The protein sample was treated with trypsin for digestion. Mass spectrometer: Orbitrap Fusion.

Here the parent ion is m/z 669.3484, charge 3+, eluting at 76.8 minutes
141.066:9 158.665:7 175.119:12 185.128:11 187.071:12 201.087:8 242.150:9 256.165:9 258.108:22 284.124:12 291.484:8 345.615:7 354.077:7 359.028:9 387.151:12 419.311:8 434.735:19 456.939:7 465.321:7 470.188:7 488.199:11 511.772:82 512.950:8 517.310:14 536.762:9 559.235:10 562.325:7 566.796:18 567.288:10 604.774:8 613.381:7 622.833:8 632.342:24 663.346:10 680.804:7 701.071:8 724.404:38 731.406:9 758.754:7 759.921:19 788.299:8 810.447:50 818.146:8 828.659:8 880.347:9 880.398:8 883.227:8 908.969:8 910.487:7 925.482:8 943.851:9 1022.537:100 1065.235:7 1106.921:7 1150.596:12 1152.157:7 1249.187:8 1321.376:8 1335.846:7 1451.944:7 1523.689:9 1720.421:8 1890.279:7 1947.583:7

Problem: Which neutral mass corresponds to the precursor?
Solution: 2005.023 Da, obtained as 3 × (m/z − 1.00728).

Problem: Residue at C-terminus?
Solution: Arginine, R.

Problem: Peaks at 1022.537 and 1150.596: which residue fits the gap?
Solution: Difference 128.059, in line with glutamine (Q) (residue mass 128.059).

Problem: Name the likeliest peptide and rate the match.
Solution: ADAETALALQPGHVDATGLR
Chance of being right: 99%

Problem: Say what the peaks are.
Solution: 1022.537 [y10+]; 511.772 [y10++]; 810.447 [y16++]; 724.404 [y14++]; 632.342 [y6+]; 258.108 [b3+]; 759.921 [y15++]; 434.735 [y8++]; 566.796 [y11-H2O++]; 517.310 [y5+]; 387.151 [b4+]; 187.071 [b2+]; 175.119 [y1+]; 1150.596 [y11+]; 185.128 [internal-AL]; 488.199 [b5+]; 559.235 [b6+]; 567.288 [y11-NH3++]; 663.346 [parent-H2O+++]; 242.150 [internal-LQ]; 731.406 [y7+]; 256.165 [internal-ALA]; 201.087 [internal-AE]; 925.482 [y9+]; 470.188 [b5-H2O+]; 910.487 [y18++]